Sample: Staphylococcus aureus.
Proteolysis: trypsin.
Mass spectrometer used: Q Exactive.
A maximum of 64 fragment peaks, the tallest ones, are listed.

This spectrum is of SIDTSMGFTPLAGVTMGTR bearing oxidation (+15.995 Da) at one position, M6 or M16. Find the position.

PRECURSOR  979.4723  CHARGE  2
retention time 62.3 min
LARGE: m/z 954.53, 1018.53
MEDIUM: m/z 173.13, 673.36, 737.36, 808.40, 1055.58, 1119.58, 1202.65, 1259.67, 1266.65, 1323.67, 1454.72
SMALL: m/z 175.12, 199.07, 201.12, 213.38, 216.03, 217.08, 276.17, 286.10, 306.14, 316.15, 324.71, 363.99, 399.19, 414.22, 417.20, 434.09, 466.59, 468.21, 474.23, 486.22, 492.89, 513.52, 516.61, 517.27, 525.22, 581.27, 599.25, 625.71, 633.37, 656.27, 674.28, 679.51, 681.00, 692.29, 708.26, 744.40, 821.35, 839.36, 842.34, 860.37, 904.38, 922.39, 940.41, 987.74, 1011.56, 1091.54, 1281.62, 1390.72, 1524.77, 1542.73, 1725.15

The observation of y10 at 1018.53, y11 at 1119.58 and y13 at 1323.67 is consistent with M16 and inconsistent with M6. Site: M16. Peptide: SIDTSMGFTPLAGVTM(ox)GTR.

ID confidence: almost certain
Ions assigned: 173.13 a2 | 175.12 y1 | 199.07 internal DT-18 | 201.12 b2 | 217.08 internal DT | 276.17 y2 | 306.14 internal GFT | 316.15 b3 | 399.19 b4-18 | 417.20 b4 | 486.22 b5-18 | 517.27 y5-64 | 581.27 y5 | 673.36 y7-64 | 674.28 b7-18 | 692.29 b7 | 737.36 y7 | 744.40 y8-64 | 808.40 y8 | 821.35 b8-18 | 839.36 b8 | 922.39 b9-18 | 940.41 b9 | 954.53 y10-64 | 1018.53 y10 | 1055.58 y11-64 | 1119.58 y11 | 1202.65 y12-64 | 1259.67 y13-64 | 1266.65 y12 | 1323.67 y13 | 1454.72 y14